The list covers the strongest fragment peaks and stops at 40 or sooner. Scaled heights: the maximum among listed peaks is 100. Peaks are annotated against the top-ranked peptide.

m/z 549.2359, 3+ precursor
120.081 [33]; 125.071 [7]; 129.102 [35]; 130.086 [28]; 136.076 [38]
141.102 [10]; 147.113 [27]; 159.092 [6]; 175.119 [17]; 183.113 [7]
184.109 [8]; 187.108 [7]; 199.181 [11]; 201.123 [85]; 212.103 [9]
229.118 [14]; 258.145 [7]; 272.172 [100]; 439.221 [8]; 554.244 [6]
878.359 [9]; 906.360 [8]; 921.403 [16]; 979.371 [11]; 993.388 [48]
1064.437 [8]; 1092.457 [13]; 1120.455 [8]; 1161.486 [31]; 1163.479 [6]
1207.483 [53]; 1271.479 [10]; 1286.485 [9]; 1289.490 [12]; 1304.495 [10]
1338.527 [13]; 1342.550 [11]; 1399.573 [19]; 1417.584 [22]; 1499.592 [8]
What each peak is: 129.10 -> y1-H2O, 130.09 -> y1-NH3, 136.08 -> Y immonium, 147.11 -> y1, 201.12 -> a2, 229.12 -> b2, 258.15 -> y2-H2O, 439.22 -> y3, 554.24 -> y4, 993.39 -> b8, 1092.46 -> b9, 1207.48 -> b10, 1286.49 -> y10-H2O, 1304.50 -> y10, 1399.57 -> y11-H2O, 1417.58 -> y11, 1499.59 -> b12
Best hit: DLLTAYYDVDYEK, carrying a calcium ion in place of two protons (+37.947 Da) at an undetermined site (high)
Protein's organism: Mus musculus

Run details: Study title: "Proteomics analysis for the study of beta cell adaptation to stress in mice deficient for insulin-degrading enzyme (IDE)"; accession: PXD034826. Material from Mus musculus was analysed. Sample conditions: strain: NOD; material: pancreatic islets. Digest: trypsin. The peptides were measured on timsTOF. Fragment peaks have been charge-reduced to 1+ wherever their charge could be determined.